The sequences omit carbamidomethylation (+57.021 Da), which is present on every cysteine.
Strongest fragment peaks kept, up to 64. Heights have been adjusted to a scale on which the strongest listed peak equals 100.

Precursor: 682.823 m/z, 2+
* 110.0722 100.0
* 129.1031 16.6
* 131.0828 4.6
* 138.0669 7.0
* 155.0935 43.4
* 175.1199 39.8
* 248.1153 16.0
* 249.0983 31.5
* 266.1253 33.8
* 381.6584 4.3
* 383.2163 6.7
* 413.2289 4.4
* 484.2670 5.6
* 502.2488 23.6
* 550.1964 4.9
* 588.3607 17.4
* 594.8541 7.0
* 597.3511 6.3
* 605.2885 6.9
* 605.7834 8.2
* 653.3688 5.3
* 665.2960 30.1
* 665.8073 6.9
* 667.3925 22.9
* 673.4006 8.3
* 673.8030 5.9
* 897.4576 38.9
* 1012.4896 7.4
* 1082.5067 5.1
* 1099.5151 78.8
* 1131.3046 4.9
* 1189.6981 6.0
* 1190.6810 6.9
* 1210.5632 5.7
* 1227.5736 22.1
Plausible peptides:
1. HQSDGNEIAHTR, probability 99%
Mods: none
Molecular formula: C54H85N21O21
Theoretical neutral mass: 1363.6229 Da
Protein match: Signal-induced proliferation-associated 1-like protein 1 (SIPA1L1, O43166)
Protein positions: 1506-1517
Organism: Homo sapiens
Observed mass: 1363.631 Da
Assigned peaks: 110.07 immonium H, 1099.52 y10, 175.12 y1, 897.46 y8, 266.13 b2, 249.10 b2-NH3, 1227.57 y11, 248.12 b2-H2O, 605.78 y11-NH3²⁺, 1012.49 y9, 605.29 y11-H2O²⁺, 597.35 y5, 673.80 parent-H2O²⁺, 1210.56 y11-NH3, 484.27 y4, 1082.51 y10-NH3, 413.23 y3

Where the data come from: The sample material stems from Homo sapiens. The sample: material: cell line; strain: IOSE397. The protease here was trypsin. Fragmented by HCD.